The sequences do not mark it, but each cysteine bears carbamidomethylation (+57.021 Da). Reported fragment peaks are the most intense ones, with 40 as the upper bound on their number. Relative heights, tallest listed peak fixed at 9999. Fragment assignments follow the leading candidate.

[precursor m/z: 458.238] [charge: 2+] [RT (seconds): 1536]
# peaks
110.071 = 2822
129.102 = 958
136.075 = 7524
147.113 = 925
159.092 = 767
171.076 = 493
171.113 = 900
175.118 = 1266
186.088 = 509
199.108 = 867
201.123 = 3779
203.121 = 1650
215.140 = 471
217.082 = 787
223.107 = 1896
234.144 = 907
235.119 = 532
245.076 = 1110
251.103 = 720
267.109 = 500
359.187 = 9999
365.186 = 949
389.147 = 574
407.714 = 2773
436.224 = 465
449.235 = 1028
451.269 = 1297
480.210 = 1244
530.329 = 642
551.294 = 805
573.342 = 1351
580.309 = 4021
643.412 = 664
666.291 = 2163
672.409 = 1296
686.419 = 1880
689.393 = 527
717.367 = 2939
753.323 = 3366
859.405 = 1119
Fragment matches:
* 175.118 = y1 +R
* 451.269 = y3 +LY
* 580.309 = y4 +E
* 717.367 = y5 +H
* 359.187 = y5^2
* 407.714 = y6^2 +P
* 199.108 = b2 +TP
* 171.113 = a2
* 449.235 = precursor-H2O^2
* 235.119 = int PH
* 267.109 = int HE
* 110.071 = imm. H
* 136.075 = imm. Y
Top candidate: TPHELYR
ID confidence: 98%
Monoisotopic mass: 914.4610 Da
Explained intensity: 53%
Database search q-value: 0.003
Protein match: Collagen alpha-2(VI) chain (Col6a2, A6JKC0)
Residues: 215-221
Species: Rattus norvegicus
Neutral mass: 914.461 Da
Cleavage: one end was not made by the enzyme

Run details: The sample was prepared from Rattus norvegicus. Sample details: material: decellularized polycaprolactone fiber reinforced biotube. Protease used: trypsin. The measurements used Orbitrap Fusion as the mass spectrometer and HCD for fragmentation.